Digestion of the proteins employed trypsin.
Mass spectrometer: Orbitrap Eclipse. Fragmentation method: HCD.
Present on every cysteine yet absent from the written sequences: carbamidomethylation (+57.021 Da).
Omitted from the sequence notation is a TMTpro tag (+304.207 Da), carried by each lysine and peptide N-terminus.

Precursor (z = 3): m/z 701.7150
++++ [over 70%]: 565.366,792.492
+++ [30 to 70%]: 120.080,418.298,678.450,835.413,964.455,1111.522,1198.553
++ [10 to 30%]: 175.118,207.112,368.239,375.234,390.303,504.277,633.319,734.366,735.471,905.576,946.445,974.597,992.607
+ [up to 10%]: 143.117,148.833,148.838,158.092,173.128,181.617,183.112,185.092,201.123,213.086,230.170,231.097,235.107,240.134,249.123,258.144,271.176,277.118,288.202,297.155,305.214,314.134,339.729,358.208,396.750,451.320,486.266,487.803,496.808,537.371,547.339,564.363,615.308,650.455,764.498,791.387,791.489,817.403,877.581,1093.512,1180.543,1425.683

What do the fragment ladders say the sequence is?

Precursor m/z 701.7150 at 3+ works out to 2102.123 Da neutral mass.

y series from the C-terminal end, starting value H2O + H+ (19.018):
y1 175.118: +156.100 = R
y2 288.202: +113.084 = L/I
y3 375.234: +87.032 = S
y4 504.277: +129.043 = E
y5 633.319: +129.042 = E
y6 734.366: +101.047 = T
y7 835.413: +101.047 = T
y8 964.455: +129.042 = E
y9 1111.522: +147.067 = F
y10 1198.553: +87.031 = S
y? 1425.683: +227.130 = a gap, perhaps A + R, or L/I + N, or Q + V
Last y -> MH+ (whole peptide): 677.45 = a gap (residues unknown)

b series read N-terminus first; origin at a proton (1.007):
b1 418.298: +417.291 = L/I with the terminal +304.21
b2 565.366: +147.068 = F
b3 678.450: +113.084 = L/I
b4 735.471: +57.021 = G
b5 792.492: +57.021 = G
b6 905.576: +113.084 = L/I
b7 992.607: +87.031 = S

Peptide matched to the spectrum: LFIGGLSFETTEESLR, computed mass 2102.122 Da. Telling L from I takes more than these masses.

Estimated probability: 0.99
Interpreted peaks: y1 +R (175.118), y2 +L (288.202), y3 +S (375.234), y4 +E (504.277), y5 +E (633.319), y6 +T (734.366), y7 +T (835.413), y8 +E (964.455), y9 +F (1111.522), y10 +S (1198.553), y13 +GGL (1425.683), b1 +L (418.298), b2 +F (565.366), b3 +I (678.450), b4 +G (735.471), b5 +G (792.492), b6 +L (905.576), b7 +S (992.607), y1-NH3 (158.092), y2-NH3 (271.176), y3-NH3 (358.208), y4-H2O (486.266), y5-H2O (615.308), y7-H2O (817.403), y8-H2O (946.445), y9-H2O (1093.512), y10-H2O (1180.543), b7-H2O (974.597), a1 (390.303), a2 (537.371), a3 (650.455), a5 (764.498), a6 (877.581), internal LS-CO (173.128), internal LS-H2O (183.112), internal LS (201.123), internal SF-CO (207.112), internal ET-H2O (213.086), internal ET (231.097), internal SF (235.107), internal GLS-H2O (240.134), internal FE-CO (249.123), internal GLS (258.144), internal FE (277.118), immonium F (120.080), intact tag (305.214)